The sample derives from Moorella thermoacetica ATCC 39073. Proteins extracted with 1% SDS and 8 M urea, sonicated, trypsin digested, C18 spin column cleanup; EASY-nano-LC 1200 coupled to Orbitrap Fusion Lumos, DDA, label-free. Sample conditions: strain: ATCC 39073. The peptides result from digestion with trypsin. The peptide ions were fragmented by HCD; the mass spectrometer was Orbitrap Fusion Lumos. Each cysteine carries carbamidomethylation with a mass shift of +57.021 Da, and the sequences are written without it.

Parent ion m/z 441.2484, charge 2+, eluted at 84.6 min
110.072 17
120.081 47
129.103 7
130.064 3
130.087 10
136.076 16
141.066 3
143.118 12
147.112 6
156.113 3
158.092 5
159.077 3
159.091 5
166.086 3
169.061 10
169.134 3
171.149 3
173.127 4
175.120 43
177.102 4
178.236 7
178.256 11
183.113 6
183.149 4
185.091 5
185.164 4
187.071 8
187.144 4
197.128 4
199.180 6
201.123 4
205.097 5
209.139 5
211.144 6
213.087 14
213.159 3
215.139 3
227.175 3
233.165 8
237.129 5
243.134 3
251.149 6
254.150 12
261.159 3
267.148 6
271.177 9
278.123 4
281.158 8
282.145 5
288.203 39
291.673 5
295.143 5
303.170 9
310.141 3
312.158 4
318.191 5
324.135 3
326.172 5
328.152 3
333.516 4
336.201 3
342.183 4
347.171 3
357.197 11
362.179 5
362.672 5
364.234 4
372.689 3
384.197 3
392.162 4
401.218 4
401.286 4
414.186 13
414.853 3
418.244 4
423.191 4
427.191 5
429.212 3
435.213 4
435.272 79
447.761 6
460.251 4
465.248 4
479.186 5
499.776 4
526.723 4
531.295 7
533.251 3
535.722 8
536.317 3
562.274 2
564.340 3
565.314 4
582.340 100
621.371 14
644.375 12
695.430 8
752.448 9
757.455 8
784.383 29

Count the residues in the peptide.
Peptide length = 7 residues.

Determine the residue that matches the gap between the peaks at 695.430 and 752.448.
The separation is 57.018, consistent with glycine (G) at residue mass 57.021.

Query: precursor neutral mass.
880.482 Da, from (m/z − 1.00728) × 2.

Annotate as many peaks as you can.
582.340 → y4
435.272 → y3
120.081 → imm F
175.120 → y1
288.203 → y2
169.061 → b2-18
271.177 → y2-17
752.448 → y6
695.430 → y5
233.165 → int. IF-28
187.071 → b2
267.148 → int. FF-28
295.143 → int. FF
158.092 → y1-17
291.673 → y4(2+)
282.145 → b3-18
565.314 → y4-17
465.248 → int. GIFF
418.244 → y3-17
429.212 → b4-18
159.077 → a2
261.159 → int. IF

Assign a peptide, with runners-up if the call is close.
EGIFFLR (almost certain, 99%)

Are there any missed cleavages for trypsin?
No site was missed.